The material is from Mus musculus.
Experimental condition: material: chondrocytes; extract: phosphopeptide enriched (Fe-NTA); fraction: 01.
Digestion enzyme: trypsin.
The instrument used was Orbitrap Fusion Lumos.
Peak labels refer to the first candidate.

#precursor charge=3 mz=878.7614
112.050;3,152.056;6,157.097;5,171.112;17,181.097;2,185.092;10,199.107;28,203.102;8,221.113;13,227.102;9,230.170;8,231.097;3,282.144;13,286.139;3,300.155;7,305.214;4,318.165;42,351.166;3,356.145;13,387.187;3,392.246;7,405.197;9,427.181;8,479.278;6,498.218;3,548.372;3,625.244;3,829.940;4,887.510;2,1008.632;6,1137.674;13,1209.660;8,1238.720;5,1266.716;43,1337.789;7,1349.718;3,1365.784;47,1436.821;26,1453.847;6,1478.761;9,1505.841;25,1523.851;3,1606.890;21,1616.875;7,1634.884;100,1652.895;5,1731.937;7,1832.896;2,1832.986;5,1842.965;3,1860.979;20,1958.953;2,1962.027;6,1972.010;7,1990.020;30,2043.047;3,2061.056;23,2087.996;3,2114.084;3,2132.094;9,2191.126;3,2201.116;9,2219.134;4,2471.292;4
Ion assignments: y2 = 221.113 | y3 = 318.165 | y4 = 405.197 | b1 = 392.246 | b2 = 479.278 | b4 = 1008.632 | b5 = 1137.674 | b6 = 1266.716 | b7 = 1365.784 | b8 = 1436.821 | b12 = 1958.953 | b13 = 2087.996 | y2-H2O = 203.102 | y3-H2O = 300.155 | y4-H2O = 387.187 | b9-H3PO4 = 1505.841 | b10-H3PO4 = 1634.884 | b11-H3PO4 = 1731.937 | b12-H3PO4 = 1860.979 | b13-H3PO4 = 1990.020 | b14-H3PO4 = 2061.056 | b15-H3PO4 = 2132.094 | b16-H3PO4 = 2219.134 | a6 = 1238.720 | a7 = 1337.789 | int SP-CO = 157.097 | int VA = 171.112 | int PT-H2O = 181.097 | int SP = 185.092 | int PT = 199.107 | int EP = 227.102 | int SPT = 286.139 | int EPE = 356.145 | int PEEA = 427.181 | int PEEAA = 498.218 | int PK(tmtpro)EEV = 887.510 | cleaved tag = 305.214
Candidates, best first:
- (tmtpro)-SSPK(tmtpro)EEVAS(ph)EPEEAASPTT | 0.95
- (tmtpro)-SSPK(tmtpro)EEVASEPEEAAS(ph)PTT | 0.05
The site of the modification is ambiguous.
Modified residues: a TMTpro tag on the N-terminus, a TMTpro tag on K4 and phosphorylation on S9
Explained intensity: 79%
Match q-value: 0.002
Organism: Mus musculus
Precursor neutral mass: 2633.262 Da
Residues whose order the peaks leave open: P3-K4, S9-E12